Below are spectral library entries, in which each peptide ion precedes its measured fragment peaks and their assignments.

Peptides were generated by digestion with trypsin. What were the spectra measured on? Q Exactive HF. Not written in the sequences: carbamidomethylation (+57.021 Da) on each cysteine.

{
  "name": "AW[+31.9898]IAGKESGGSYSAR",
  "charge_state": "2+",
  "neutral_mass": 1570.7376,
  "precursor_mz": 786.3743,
  "mz_values": [290.113, 913.401, 1098.517, 403.197, 1169.553, 784.358, 174.055, 697.325, 642.324, 641.823, 585.281, 777.871, 1041.496, 742.843, 1282.638, 474.235, 549.762, 742.343, 777.370, 129.102, 706.425, 788.394, 751.357, 175.119, 186.124, 770.379, 333.187, 257.161, 521.253, 640.305, 895.386, 750.858, 418.172, 262.118, 496.251, 531.256, 583.284, 146.060, 503.261, 875.423, 204.087, 246.156, 375.203, 772.378, 370.244, 386.202, 332.160, 138.055, 1080.508, 1153.545, 446.239, 1169.420, 1152.533, 385.186, 768.873, 659.350, 126.055, 431.193, 767.343, 784.284, 769.357, 1081.496, 415.196, 766.344],
  "intensity_values": [999, 700, 682, 526, 520, 486, 272, 255, 250, 227, 211, 199, 183, 172, 146, 143, 140, 132, 118, 117, 111, 103, 98, 94, 85, 78, 73, 68, 68, 59, 54, 53, 53, 52, 51, 50, 48, 46, 45, 42, 37, 36, 35, 33, 32, 29, 28, 27, 27, 27, 27, 26, 25, 24, 23, 23, 23, 22, 21, 21, 19, 19, 18, 18],
  "ann": ["b2", "y9", "y11", "b3", "y12", "y8", "", "y7", "b6-NH3", "y13 2+", "y12 2+", "p-H2O 2+ isotope", "y10", "y14-NH3 2+ isotope", "y13", "b4", "y11 2+", "y14-NH3 2+", "p-H2O 2+", "", "", "b7", "", "y1", "internal-GK", "b7-H2O", "y3", "internal-AGK", "y10 2+", "y6", "y9-H2O", "y14 2+", "", "a2", "y4", "b5", "y5", "", "a5", "b8", "", "y2", "a3", "", "internal-IAGK", "internal-AGKE", "internal-W[+31.9898]I", "", "y11-H2O", "y12-NH3 isotope", "a4", "", "y12-NH3", "b3-H2O", "", "b6", "", "", "", "", "", "y11-NH3", "", "y8-H2O"]
}
Probability correct: 90%

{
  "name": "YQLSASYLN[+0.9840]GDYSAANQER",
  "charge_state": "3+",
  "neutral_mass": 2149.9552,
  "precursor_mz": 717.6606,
  "mz_values": [775.368, 136.076, 617.299, 688.336, 292.129, 1225.507, 546.262, 938.431, 288.082, 174.160, 129.102, 251.102, 181.097, 175.119, 795.366, 813.377, 1053.458, 405.212, 432.220, 632.303, 1110.479, 401.166, 304.161, 883.962, 391.160, 650.313, 1208.488, 669.798, 1207.496, 504.244, 1213.535, 275.102, 223.107, 159.076, 908.449, 926.463, 790.923, 423.150, 637.297, 758.343, 563.281, 474.234, 383.156, 304.129, 524.214, 545.272, 620.341, 757.359, 159.092, 173.056, 564.229, 1195.519, 451.145, 778.356, 1338.596, 249.159, 388.187, 522.255, 520.167, 600.271, 254.150, 131.081, 646.364, 492.242],
  "intensity_values": [999, 858, 725, 670, 478, 429, 411, 309, 268, 250, 161, 159, 156, 133, 132, 130, 129, 129, 114, 107, 97, 96, 93, 86, 84, 84, 83, 81, 80, 79, 77, 76, 73, 66, 62, 62, 62, 61, 58, 56, 56, 55, 53, 52, 51, 50, 50, 48, 47, 46, 46, 45, 43, 43, 43, 42, 41, 41, 41, 40, 38, 38, 37, 37],
  "ann": ["y7", "immonium Y", "y5", "y6", "b2", "y11", "y4", "y8", "internal-N[+0.9840]GD", "", "", "internal-SY", "", "y1", "b7-H2O", "b7", "y9", "b3", "y3", "b6-H2O", "y10", "internal-LN[+0.9840]GD", "y2", "", "", "b6", "y11-NH3", "y12 2+", "y11-H2O", "", "b11", "b2-NH3", "internal-SY-CO", "internal-SA", "b8-H2O", "b8", "", "internal-GDYS", "", "y7-NH3", "b5", "b4-H2O", "", "", "", "b5-H2O", "", "y7-H2O", "", "internal-N[+0.9840]G", "", "b11-H2O", "internal-N[+0.9840]GDY", "", "y12", "", "y7 2+", "", "", "y5-NH3", "", "internal-SA-CO", "", "b4"]
}
Probability correct: 99%

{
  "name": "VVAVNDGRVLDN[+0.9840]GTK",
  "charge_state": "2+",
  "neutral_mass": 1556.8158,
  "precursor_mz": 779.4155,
  "mz_values": [305.182, 420.208, 1253.647, 1138.620, 680.345, 770.411, 270.181, 199.144, 171.149, 1189.580, 1359.686, 644.827, 960.512, 729.880, 147.113, 1156.634, 129.102, 1023.594, 535.235, 341.254, 248.160, 1288.646, 940.483, 1055.508, 671.340, 1341.678, 1171.569, 1075.539, 1411.720, 402.197, 656.335, 174.160, 739.381, 1310.678, 130.086, 885.405, 595.293, 910.511, 369.249, 598.320, 648.320, 480.760, 761.904, 761.403, 942.497, 400.182, 811.441, 721.372, 1429.729, 287.171, 541.308, 143.118, 374.203, 1213.579, 882.515, 720.877, 1270.638, 747.386, 738.378, 869.448, 762.396, 384.224, 171.113, 1066.636],
  "intensity_values": [999, 947, 890, 809, 797, 652, 639, 551, 528, 463, 443, 303, 283, 242, 209, 201, 185, 179, 174, 151, 149, 149, 146, 141, 119, 117, 114, 111, 110, 109, 108, 107, 105, 98, 97, 94, 93, 90, 88, 83, 83, 79, 72, 71, 71, 70, 66, 65, 64, 63, 59, 56, 55, 54, 53, 51, 49, 48, 45, 44, 40, 40, 39, 38],
  "ann": ["y3", "y4", "b12", "b11", "y13 2+", "p-H2O 2+", "b3", "b2", "a2", "y11", "y13", "y12 2+", "y9", "y14 2+", "y1", "", "y1-H2O", "b10", "y5", "a4", "y2", "y12", "", "", "y13-H2O 2+", "y13-H2O", "y11-H2O", "y10", "b14", "y4-H2O", "", "", "", "b13", "y1-NH3", "", "y11 2+", "b9", "b4", "b6", "y6", "y9 2+", "", "", "y9-H2O", "internal-AVND", "b8", "y14-NH3 2+", "", "y3-H2O", "", "internal-VA-CO", "", "", "a9", "y14-H2O 2+", "y12-H2O", "y7", "", "", "", "internal-VAVN", "internal-VA", ""]
}
Probability correct: 99%

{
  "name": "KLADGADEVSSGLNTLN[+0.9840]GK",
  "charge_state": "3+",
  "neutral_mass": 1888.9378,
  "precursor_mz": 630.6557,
  "mz_values": [800.375, 129.102, 319.160, 991.503, 647.334, 817.440, 174.160, 899.445, 904.472, 609.305, 187.144, 671.334, 613.298, 780.338, 204.134, 838.385, 836.879, 147.113, 533.294, 218.150, 760.419, 432.243, 1130.525, 556.308, 723.797, 806.389, 136.075, 400.693, 986.482, 776.315, 872.396, 804.883, 594.965, 215.138, 130.086, 493.742, 840.398, 173.128, 572.795, 428.249, 783.366, 201.123, 245.076, 968.468, 143.118, 624.963, 616.294, 974.486, 748.344, 610.619, 822.880, 973.493, 694.871, 404.224, 581.805, 782.368, 766.340, 562.285, 147.076, 120.081, 244.092, 1073.503, 556.762, 797.875],
  "intensity_values": [999, 590, 507, 449, 413, 400, 358, 349, 347, 346, 275, 269, 227, 221, 200, 180, 165, 163, 157, 152, 149, 148, 143, 132, 122, 117, 114, 107, 105, 96, 92, 90, 87, 85, 83, 80, 78, 77, 77, 75, 74, 73, 73, 71, 71, 69, 69, 69, 66, 66, 66, 65, 64, 62, 61, 61, 60, 60, 58, 56, 55, 54, 53, 53],
  "ann": ["b8", "y1-H2O", "y3", "y10", "y6", "y8", "", "b9", "y9", "", "internal-TL-CO", "b7", "", "", "y2", "", "", "y1", "y5", "", "y7", "y4", "b12", "b6", "", "", "", "b8 2+", "b10", "", "", "", "", "internal-TL", "y1-NH3", "b10 2+", "", "", "", "b4", "", "", "internal-DE", "b10-H2O", "", "", "", "", "", "", "", "y10-H2O", "", "", "", "b8-H2O", "", "", "", "", "internal-ADG", "b11", "b12-H2O 2+", ""]
}
Probability correct: 99%

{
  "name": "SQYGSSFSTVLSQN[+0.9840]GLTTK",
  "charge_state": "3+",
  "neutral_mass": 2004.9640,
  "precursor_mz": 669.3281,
  "mz_values": [849.429, 962.512, 634.339, 216.100, 599.316, 174.162, 129.104, 745.371, 590.327, 519.317, 762.397, 909.372, 927.383, 349.207, 455.189, 651.312, 1061.580, 379.160, 944.503, 1026.451, 120.082, 513.729, 248.162, 181.062, 831.419, 1008.437, 596.790, 945.393, 464.195, 757.314, 1249.659, 744.386, 201.125, 739.303, 991.425, 561.787, 811.359, 826.336, 1044.460, 610.247, 199.073, 129.098, 524.250, 462.291, 425.218, 1162.632, 634.293, 506.235, 582.795, 592.232, 581.308, 174.153, 136.077, 616.330, 372.697, 481.761, 173.130, 156.151, 793.349, 216.088, 832.405, 721.290, 413.671, 694.281],
  "intensity_values": [999, 688, 501, 453, 445, 333, 291, 262, 201, 176, 164, 154, 149, 147, 126, 114, 109, 105, 96, 95, 94, 88, 87, 86, 78, 76, 74, 72, 71, 64, 62, 62, 60, 60, 59, 58, 57, 55, 55, 54, 54, 53, 53, 53, 51, 51, 48, 48, 48, 44, 43, 43, 42, 40, 40, 39, 38, 38, 38, 37, 37, 37, 35, 35],
  "ann": ["y8", "y9", "y6", "b2", "", "", "y1-H2O", "y7-NH3", "", "y5", "y7", "", "b9-H2O", "y3", "", "", "y10", "b3", "y9-H2O", "b10-H2O", "immonium F", "", "y2", "", "y8-H2O", "", "", "b9", "", "b7", "y12", "y7-H2O", "internal-TV", "b7-H2O", "", "", "", "b8-H2O", "b10", "b6", "b2-NH3", "", "", "y4", "y8 2+", "y11", "", "", "", "b6-H2O", "", "", "immonium Y", "y6-H2O", "y7-H2O 2+", "y9 2+", "internal-TV-CO", "", "", "", "y8-NH3", "", "", ""]
}
Probability correct: 99%

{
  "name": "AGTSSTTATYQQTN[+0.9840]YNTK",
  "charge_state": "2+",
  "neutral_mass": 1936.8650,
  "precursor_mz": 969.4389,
  "mz_values": [1261.572, 525.267, 640.293, 1332.607, 741.341, 1160.524, 1434.660, 1433.660, 980.434, 362.204, 997.457, 852.374, 1535.701, 570.254, 869.398, 248.161, 1534.702, 299.135, 469.205, 951.430, 659.299, 368.158, 171.077, 204.087, 358.172, 138.055, 1621.739, 623.276, 386.167, 760.347, 923.415, 1243.556, 1315.597, 230.114, 552.241, 281.125, 487.215, 943.425, 168.066, 887.399, 961.443, 186.077, 451.194, 851.389, 345.176, 1027.443, 1245.564, 341.146, 1144.511, 412.183, 350.146, 1143.498, 1416.650, 606.275, 147.113, 317.147, 1417.630, 588.263, 960.933, 794.361, 212.103, 254.114, 716.321, 1064.960],
  "intensity_values": [999, 980, 856, 715, 711, 655, 592, 572, 429, 414, 406, 376, 367, 351, 314, 291, 270, 263, 255, 238, 229, 221, 219, 197, 195, 195, 191, 190, 188, 187, 185, 184, 180, 173, 164, 160, 160, 157, 155, 144, 142, 137, 136, 131, 124, 123, 123, 121, 118, 115, 113, 113, 110, 107, 106, 106, 105, 103, 100, 99, 99, 98, 95, 95],
  "ann": ["y10", "y4", "y5", "y11", "y6", "y9", "y12 isotope", "y12", "y8-NH3", "y3", "y8", "y7-NH3", "y13 isotope", "", "y7", "y2", "y13", "b4-H2O", "", "", "b8-H2O", "", "", "", "internal-QQT", "", "y14", "", "b5-H2O", "b9-H2O", "b10-H2O", "y10-H2O", "", "b3", "", "", "b6-H2O", "", "", "", "p-NH3 2+ isotope", "", "", "y7-H2O", "y3-NH3", "", "", "", "y9-NH3 isotope", "", "", "y9-NH3", "", "b7", "y1", "b4", "", "b7-H2O", "p-NH3 2+", "", "b3-H2O", "", "", ""]
}
Probability correct: 99%